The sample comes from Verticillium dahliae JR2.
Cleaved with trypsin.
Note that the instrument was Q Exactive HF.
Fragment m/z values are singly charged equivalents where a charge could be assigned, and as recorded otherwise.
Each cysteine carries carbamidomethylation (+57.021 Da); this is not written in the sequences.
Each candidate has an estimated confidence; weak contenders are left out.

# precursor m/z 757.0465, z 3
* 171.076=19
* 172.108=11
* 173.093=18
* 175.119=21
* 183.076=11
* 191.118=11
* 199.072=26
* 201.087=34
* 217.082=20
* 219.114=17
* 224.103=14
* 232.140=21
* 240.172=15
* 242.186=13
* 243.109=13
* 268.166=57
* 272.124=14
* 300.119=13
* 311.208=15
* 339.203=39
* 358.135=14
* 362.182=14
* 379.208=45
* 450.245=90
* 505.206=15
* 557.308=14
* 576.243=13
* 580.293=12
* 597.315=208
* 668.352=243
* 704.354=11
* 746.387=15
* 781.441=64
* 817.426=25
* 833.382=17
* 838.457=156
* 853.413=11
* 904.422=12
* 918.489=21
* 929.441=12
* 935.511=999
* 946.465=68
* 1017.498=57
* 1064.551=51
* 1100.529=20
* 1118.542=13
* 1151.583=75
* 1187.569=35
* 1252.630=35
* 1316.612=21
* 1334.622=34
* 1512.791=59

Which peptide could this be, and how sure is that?
IKNQDFAEATSEPGLAFAFGR (99%)

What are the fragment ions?
- internal AT, 173.093
- y1, 175.119
- internal AE-H2O, 183.076
- internal FA-CO, 191.118
- internal SE-H2O, 199.072
- internal AE, 201.087
- internal SE, 217.082
- internal FA, 219.114
- y2, 232.140
- b2, 242.186
- internal NQ, 243.109
- internal PGL, 268.166
- internal AEA, 272.124
- b3-NH3, 339.203
- internal NQD, 358.135
- y3-NH3, 362.182
- y3, 379.208
- y4, 450.245
- internal NQDF, 505.206
- internal PGLAFA, 557.308
- y5-NH3, 580.293
- y5, 597.315
- y6, 668.352
- b6, 746.387
- y7, 781.441
- b7, 817.426
- y8, 838.457
- y9-NH3, 918.489
- b8-NH3, 929.441
- y9, 935.511
- b8, 946.465
- b9, 1017.498
- y10, 1064.551
- b10-H2O, 1100.529
- b10, 1118.542
- y11, 1151.583
- b11-H2O, 1187.569
- y12, 1252.630
- b12-H2O, 1316.612
- b12, 1334.622